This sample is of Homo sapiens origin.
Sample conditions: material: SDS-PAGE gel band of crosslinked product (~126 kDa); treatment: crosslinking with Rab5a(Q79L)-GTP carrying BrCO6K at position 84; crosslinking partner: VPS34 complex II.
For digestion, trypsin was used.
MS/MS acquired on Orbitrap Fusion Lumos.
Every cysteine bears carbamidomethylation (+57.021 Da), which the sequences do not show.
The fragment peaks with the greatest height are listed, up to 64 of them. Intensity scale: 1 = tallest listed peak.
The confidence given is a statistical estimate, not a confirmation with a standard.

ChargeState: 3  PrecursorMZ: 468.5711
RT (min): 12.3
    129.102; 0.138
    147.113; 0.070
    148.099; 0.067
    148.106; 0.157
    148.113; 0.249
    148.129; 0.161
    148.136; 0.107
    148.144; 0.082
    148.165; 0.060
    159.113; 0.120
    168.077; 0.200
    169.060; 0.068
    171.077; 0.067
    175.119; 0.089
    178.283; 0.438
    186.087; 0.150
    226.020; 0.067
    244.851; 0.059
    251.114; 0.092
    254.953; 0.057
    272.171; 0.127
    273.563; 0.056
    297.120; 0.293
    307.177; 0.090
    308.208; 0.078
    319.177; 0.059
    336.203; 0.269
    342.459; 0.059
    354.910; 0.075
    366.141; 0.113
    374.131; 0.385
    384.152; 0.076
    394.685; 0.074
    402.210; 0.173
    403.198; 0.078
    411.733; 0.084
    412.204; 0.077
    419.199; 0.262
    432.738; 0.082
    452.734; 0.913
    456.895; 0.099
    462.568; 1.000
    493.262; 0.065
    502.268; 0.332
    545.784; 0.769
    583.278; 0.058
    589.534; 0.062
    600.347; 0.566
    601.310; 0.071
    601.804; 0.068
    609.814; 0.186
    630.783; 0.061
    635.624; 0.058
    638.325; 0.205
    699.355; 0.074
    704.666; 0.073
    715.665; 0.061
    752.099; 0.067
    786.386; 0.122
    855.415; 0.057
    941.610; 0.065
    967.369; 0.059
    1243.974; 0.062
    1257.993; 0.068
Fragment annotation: 175.119 = y1; 272.171 = y2; 402.210 = y7++; 452.734 = y8++; 502.268 = y9++; 545.784 = y10++; 609.814 = y11++; 638.325 = y12++; 186.087 = b2; 699.355 = y6-NH3; 786.386 = y7-NH3; 493.262 = y9-H2O++; 168.077 = b2-H2O; 169.060 = b2-NH3; 297.120 = b3-NH3; 384.152 = b4-NH3; 462.568 = precursor-H2O+++
Best candidate: QGQSVTSSSNRPR (0.99)
Elemental formula: C54H94N22O22
Theoretical neutral mass: 1402.6913 Da
Precursor error: +0.1 ppm
Cleavages seen: 8 of 12
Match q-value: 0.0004
Protein's organism: Homo sapiens
Residues whose order the peaks leave open: S7-R11